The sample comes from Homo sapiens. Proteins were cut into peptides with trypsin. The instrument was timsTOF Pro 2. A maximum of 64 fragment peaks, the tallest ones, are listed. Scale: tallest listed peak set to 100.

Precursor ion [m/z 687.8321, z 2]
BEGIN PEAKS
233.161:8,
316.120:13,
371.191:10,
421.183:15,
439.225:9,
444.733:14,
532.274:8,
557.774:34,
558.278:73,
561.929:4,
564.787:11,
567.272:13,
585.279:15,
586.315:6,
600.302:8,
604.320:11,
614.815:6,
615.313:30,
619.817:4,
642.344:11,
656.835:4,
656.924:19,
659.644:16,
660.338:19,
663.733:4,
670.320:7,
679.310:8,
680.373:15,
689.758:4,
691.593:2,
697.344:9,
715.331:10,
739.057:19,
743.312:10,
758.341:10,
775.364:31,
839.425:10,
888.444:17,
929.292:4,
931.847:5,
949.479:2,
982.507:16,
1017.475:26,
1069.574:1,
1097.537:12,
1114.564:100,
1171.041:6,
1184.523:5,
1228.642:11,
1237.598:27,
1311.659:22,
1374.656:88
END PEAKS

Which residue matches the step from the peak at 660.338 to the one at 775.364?
The gap equals 115.026 and corresponds to aspartate (D), which has a residue mass of 115.027.

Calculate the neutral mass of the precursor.
Evaluating 2 × (m/z − 1.00728) gives 1373.650 Da.

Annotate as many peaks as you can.
532.274  y4
660.338  y5
775.364  y6
888.444  y7
444.733  y7++
1017.475  y8
1114.564  y9
557.774  y9++
600.302  b5
715.331  b6
758.341  y6-NH3
1097.537  y9-NH3
679.310  precursor-NH3++
1374.656  precursor

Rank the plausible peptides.
M(ox)LPEIDQNKDR
Chance of being right: 0.99

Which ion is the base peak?
The peak at m/z 1114.564 is assigned to y9, which represents the last 9 residues (PEIDQNKDR), charge 1+.

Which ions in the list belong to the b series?
b5 and b6.